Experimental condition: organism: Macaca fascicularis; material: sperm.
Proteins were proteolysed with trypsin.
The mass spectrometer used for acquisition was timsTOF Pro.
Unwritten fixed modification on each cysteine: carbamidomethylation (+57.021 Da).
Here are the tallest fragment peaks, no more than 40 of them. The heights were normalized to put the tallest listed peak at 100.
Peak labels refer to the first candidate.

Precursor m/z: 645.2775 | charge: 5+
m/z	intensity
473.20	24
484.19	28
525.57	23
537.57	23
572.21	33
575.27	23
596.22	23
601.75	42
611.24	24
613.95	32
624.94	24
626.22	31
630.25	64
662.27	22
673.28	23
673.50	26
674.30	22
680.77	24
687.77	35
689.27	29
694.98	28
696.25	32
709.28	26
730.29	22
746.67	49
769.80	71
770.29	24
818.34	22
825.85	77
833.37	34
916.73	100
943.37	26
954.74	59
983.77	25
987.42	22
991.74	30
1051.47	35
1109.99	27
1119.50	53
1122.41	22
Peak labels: {"484.19": "y4-NH3+", "630.25": "b10++", "687.77": "y11++", "746.67": "y18+++", "825.85": "y13++", "943.37": "y8+", "954.74": "y23+++", "1119.50": "y18++", "1122.41": "b9+"}
Candidate sequences:
1. VCTDYSCVHHSILLYDCRPEESCHGK: weak, 60%